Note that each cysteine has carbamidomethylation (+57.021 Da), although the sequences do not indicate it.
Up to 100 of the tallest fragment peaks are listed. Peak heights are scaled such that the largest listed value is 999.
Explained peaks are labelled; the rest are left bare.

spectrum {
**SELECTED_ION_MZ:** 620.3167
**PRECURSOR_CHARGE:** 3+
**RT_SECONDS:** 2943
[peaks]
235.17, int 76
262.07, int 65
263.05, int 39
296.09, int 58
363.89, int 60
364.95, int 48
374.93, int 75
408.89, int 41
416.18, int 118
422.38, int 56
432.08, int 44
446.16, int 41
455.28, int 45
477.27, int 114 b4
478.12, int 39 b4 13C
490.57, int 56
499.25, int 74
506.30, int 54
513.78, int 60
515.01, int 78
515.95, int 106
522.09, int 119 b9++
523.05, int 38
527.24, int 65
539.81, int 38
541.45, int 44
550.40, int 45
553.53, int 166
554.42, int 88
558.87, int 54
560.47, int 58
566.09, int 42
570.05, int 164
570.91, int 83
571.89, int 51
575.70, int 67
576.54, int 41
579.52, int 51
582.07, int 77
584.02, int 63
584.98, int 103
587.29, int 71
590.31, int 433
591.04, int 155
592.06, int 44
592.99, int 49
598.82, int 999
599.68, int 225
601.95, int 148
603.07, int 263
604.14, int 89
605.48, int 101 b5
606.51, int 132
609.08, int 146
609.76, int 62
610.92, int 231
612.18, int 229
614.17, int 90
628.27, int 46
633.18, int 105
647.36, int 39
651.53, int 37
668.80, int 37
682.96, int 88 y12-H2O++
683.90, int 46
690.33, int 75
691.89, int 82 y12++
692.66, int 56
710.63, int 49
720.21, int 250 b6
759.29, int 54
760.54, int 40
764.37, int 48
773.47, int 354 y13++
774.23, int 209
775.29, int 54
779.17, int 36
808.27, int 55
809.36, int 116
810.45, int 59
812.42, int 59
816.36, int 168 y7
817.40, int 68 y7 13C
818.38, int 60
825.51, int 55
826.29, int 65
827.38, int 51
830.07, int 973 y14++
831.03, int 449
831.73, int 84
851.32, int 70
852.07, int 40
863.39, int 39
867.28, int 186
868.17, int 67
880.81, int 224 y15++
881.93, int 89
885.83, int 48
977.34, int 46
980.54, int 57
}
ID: VTLYQDSHVPDNFVPK (0.99)
Formula: C85H127N21O26
Error: +1.2 ppm
Matched intensity: 23%
Cleavages seen: 7 of 15
Observed mass: 1857.928 Da
Residues whose order the peaks leave open: S7-V9, P10-K16

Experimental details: enzyme=trypsin. The method of fragmentation was CID. Low-resolution MS/MS; allow 0.5 m/z on fragment masses.